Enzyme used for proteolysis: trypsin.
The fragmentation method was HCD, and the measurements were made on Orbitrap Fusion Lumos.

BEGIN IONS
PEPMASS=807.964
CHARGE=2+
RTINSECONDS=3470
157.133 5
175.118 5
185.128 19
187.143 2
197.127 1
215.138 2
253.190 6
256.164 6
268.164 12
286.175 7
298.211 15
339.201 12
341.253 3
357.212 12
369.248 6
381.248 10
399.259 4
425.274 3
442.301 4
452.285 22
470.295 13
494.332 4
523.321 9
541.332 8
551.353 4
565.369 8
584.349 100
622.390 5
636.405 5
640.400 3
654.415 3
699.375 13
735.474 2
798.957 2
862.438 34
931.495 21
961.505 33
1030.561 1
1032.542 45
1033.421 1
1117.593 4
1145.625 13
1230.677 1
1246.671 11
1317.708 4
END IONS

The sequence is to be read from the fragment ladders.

Since the precursor at m/z 807.964 has charge 2+, its neutral mass is 1613.913 Da.

Reading the y ions from the C-terminus, with water plus a proton (19.018) as the start:
y1 175.118: +156.100 = R
y(n) 584.349: +409.231 = a stretch of undetermined residues
y(n) 699.375: +115.026 = D
y(n) 862.438: +163.063 = Y
y(n) 961.505: +99.067 = V
y(n) 1032.542: +71.037 = A
y(n) 1145.625: +113.083 = L/I
y(n) 1246.671: +101.046 = T
y(n) 1317.708: +71.037 = A
The gap from the last y ion to the whole peptide (MH+) is 297.21, which corresponds to a stretch of undetermined residues

Stepping through the b ions from the N-terminus, beginning from a proton (1.007):
b2 185.128: +184.121 = perhaps A + L/I (order unknown)
b3 298.211: +113.083 = L/I
b4 369.248: +71.037 = A
b5 470.295: +101.047 = T
b7 654.415: +184.120 = perhaps A + L/I (order unknown)

Partial sequence: [gap 184.121]LATLAVYD[gap 409.231]R. Mass does not tell L from I, so L stands for either.

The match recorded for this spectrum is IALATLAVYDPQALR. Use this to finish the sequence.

IA weighs 184.121, for the gap of 184.121.
PQAL weighs 409.233, for the gap of 409.231.
The whole peptide comes to 1613.914 Da, against 1613.913 measured.

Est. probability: 99%
Ion assignments:
a2: 157.133
y1: 175.118
b2: 185.128
int. TL-CO: 187.143
int. TL-H2O: 197.127
int. TL: 215.138
int. ALA: 256.164
int. LAT-H2O: 268.164
int. LAT: 286.175
b3: 298.211
a4: 341.253
int. ALAT: 357.212
b4: 369.248
int. LATL: 399.259
a5: 442.301
b5-H2O: 452.285
b5: 470.295
b6-H2O: 565.369
y5: 584.349
b7-H2O: 636.405
b7: 654.415
y6: 699.375
b8-H2O: 735.474
parent-H2O 2+: 798.957
y7: 862.438
y8: 961.505
y9: 1032.542
y10: 1145.625
y11: 1246.671
y12: 1317.708
Probable second peptide in the scan: TGEVLSVPVGDAFLGR (2+), giving y9 931.495, y10 1030.561, y11 1117.593, y12 1230.677